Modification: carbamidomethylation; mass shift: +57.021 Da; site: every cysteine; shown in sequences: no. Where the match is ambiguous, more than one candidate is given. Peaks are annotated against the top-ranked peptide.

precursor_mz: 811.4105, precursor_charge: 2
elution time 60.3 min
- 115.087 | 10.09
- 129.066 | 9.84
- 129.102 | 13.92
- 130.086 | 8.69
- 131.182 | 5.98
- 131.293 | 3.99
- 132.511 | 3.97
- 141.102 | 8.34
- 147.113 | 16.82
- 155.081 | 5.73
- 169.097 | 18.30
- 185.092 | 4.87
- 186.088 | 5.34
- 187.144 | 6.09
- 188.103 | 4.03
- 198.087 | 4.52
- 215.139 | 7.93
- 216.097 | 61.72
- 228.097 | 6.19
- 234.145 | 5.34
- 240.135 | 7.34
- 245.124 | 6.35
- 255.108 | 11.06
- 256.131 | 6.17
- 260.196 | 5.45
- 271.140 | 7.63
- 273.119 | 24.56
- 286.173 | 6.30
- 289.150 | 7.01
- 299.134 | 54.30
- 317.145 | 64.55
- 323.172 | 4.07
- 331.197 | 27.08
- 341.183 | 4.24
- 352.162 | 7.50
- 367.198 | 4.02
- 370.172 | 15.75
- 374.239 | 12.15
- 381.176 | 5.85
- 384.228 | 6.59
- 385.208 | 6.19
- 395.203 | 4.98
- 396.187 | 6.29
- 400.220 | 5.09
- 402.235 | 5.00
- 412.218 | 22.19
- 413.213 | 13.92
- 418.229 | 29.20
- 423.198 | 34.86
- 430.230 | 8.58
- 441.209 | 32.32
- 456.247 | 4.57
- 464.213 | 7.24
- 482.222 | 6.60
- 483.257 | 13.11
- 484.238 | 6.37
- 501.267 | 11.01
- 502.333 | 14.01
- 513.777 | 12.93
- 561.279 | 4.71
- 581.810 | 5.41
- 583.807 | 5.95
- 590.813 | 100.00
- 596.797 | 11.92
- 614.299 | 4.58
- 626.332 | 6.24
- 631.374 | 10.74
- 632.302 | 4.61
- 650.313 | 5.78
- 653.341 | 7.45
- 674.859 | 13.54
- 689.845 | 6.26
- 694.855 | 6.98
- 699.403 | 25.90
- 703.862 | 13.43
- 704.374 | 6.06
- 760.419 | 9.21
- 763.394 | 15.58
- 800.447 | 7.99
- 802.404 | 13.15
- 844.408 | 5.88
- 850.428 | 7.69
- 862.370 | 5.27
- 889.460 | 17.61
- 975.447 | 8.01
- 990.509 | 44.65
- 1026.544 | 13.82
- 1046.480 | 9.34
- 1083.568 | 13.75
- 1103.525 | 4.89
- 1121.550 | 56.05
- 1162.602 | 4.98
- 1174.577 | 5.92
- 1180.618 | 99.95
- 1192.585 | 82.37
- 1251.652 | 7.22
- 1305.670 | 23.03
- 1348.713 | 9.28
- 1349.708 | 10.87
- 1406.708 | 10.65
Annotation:
| m/z | ion |
|---|---|
| 147.113 | y1 +K |
| 260.196 | y2 +I |
| 374.239 | y3 +N |
| 502.333 | y4 +K |
| 631.374 | y5 +E |
| 760.419 | y6 +E |
| 889.460 | y7 +E |
| 990.509 | y8 +T |
| 1121.550 | y9 +M |
| 561.279 | y9 2+ |
| 1192.585 | y10 +A |
| 596.797 | y10 2+ |
| 1305.670 | y11 +L |
| 653.341 | y11 2+ |
| 1406.708 | y12 +T |
| 703.862 | y12 2+ |
| 216.097 | b2 +TN |
| 317.145 | b3 +T |
| 430.230 | b4 +L |
| 501.267 | b5 +A |
| 632.302 | b6 +M |
| 129.102 | y1-H2O |
| 130.086 | y1-NH3 |
| 1174.577 | y10-H2O |
| 694.855 | y12-H2O 2+ |
| 198.087 | b2-H2O |
| 299.134 | b3-H2O |
| 412.218 | b4-H2O |
| 483.257 | b5-H2O |
| 484.238 | b5-NH3 |
| 614.299 | b6-H2O |
| 188.103 | a2 |
| 289.150 | a3 |
| 402.235 | a4 |
| 802.404 | precursor-H2O 2+ |
| 187.144 | int TL-CO |
| 215.139 | int TL |
| 286.173 | int TLA |
| 400.220 | int NTLA |
Hits:
- TNTLAMTEEEKNIK, probability 0.99
Molecular formula: C67H116N18O26S | Calculated mass: 1620.8029 Da | Precursor error: +2.2 ppm | Explained intensity: 47% | Bond coverage: 12 of 13 | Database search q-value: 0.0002 | From protein: Elongation factor Tu, mitochondrial (TUFM, P49411) | Position in protein: 440-453 | Specificity: one end was not made by the enzyme | Stretches of unproven order: T1-N2

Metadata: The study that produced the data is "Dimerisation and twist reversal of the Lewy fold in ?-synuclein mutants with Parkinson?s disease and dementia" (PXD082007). The sample was sourced from Homo sapiens. Conditions of this sample: material: brain; extract: sarkosyl-insoluble fraction; method: label-free LC-MS/MS, Q Exactive Plus. enzyme=trypsin. Method used for fragmentation: HCD.